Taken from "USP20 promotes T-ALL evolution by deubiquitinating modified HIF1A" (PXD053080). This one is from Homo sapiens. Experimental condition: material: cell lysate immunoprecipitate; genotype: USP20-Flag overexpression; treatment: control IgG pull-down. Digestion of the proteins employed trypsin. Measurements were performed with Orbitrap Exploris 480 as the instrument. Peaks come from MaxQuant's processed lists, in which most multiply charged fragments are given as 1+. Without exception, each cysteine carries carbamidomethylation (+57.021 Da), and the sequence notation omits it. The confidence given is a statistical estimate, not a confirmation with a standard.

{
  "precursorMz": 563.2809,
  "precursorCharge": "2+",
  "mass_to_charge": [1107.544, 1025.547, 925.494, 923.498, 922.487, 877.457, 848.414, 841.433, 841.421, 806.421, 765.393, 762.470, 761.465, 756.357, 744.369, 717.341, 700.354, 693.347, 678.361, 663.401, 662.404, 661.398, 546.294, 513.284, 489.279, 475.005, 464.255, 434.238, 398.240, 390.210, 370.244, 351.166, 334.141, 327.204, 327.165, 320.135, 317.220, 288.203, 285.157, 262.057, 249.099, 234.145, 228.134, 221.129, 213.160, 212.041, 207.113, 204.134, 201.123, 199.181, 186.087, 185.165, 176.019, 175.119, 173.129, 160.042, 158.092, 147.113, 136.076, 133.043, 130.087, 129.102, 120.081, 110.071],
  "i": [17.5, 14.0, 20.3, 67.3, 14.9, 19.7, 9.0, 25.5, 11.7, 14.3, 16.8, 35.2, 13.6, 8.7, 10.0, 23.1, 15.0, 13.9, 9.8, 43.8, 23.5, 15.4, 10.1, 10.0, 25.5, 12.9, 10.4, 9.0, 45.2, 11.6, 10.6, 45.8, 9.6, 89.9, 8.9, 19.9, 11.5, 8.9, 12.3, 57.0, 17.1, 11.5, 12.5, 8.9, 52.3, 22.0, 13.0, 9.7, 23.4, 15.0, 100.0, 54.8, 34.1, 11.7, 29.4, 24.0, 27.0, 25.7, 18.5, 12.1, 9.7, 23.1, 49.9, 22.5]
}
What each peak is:
m/z 147.113: y1
m/z 434.238: y4
m/z 693.347: y6
m/z 806.421: y7
m/z 877.457: y8
m/z 249.099: b2
m/z 320.135: b3
m/z 848.414: b8
m/z 129.102: y1-H2O
m/z 130.087: y1-NH3
m/z 110.071: immonium H
m/z 133.043: immonium C(cam)
Candidate: [Gln->pyro-Glu]-QHALCVGVMK (prob. 90%)
PTMs: cyclisation to pyroglutamate on the N-terminus
Molecular formula: C48H80N14O13S2
Mass error: +0.2 ppm
Intensity explained: 13%
Cleavages seen: 6 of 9
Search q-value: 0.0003
Precursor neutral mass: 1124.547 Da
Stretches of unproven order: Q1-H2, C5-V6, G7-V8